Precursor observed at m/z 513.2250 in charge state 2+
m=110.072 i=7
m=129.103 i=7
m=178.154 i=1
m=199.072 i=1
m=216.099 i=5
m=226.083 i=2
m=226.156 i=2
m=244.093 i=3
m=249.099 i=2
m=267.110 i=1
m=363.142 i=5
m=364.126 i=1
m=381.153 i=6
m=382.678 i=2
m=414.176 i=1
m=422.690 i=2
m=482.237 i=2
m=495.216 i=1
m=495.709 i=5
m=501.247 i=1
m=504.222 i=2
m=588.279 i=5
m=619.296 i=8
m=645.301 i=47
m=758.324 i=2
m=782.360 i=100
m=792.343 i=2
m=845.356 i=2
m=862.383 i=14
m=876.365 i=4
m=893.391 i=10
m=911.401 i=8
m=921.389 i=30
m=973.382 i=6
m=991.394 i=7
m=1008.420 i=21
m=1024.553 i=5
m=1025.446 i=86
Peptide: NEHGSYRY [99%]
Mods: none
Calculated mass: 1024.4363 Da
Explained intensity: 71%
Backbone bonds with an ion: 6 of 7
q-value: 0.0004
Measured neutral mass: 1024.435 Da
Stretches of unproven order: Y6-R7
Assigned peaks: 501.247 y3, 588.279 y4, 645.301 y5, 782.360 y6, 911.401 y7, 244.093 b2, 381.153 b3, 422.690 b7++, 382.678 y6-H2O++, 893.391 y7-H2O, 226.083 b2-H2O, 363.142 b3-H2O, 364.126 b3-NH3, 414.176 b7-NH3++, 216.099 a2, 504.222 p-H2O++, 1025.446 p, 249.099 internal EH-H2O, 267.110 internal EH, 110.072 imm(H)

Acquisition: The sample analysed here came from Homo sapiens. Recorded for this sample: strain: HCT116; material: colon cancer cells. The peptides were not produced by a protease digestion step. The data come from Orbitrap Fusion Lumos.